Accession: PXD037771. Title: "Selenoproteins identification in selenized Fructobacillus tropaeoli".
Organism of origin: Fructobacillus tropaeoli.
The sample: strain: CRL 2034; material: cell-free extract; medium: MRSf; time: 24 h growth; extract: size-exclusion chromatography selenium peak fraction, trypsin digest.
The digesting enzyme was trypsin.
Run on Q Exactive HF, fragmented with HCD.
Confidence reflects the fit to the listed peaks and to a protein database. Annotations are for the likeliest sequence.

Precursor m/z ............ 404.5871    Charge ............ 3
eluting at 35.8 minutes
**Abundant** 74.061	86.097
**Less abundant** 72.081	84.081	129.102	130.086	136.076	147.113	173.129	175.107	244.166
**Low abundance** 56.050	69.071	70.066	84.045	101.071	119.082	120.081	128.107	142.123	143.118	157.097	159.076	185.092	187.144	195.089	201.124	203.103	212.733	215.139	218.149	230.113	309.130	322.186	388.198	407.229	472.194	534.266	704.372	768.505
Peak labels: 70.066 is Imm-P | 74.061 is y1^2 | 84.045 is Imm-Q-NH3 | 84.081 is Imm-K-NH3 | 86.097 is Imm-L/I | 101.071 is Imm-Q | 129.102 is y1-H2O | 130.086 is y1-NH3 | 147.113 is y1 | 175.107 is internal-TT-CO | 185.092 is internal-TT-H2O | 187.144 is a2 | 201.124 is y2-NH3 | 203.103 is internal-TT | 215.139 is b2 | 218.149 is y2 | 230.113 is internal-TQ | 768.505 is y7
Plausible peptides:
#1 ITTQALRPLAK (90%)
Formula: C54H98N16O15; Calculated mass: 1210.7398 Da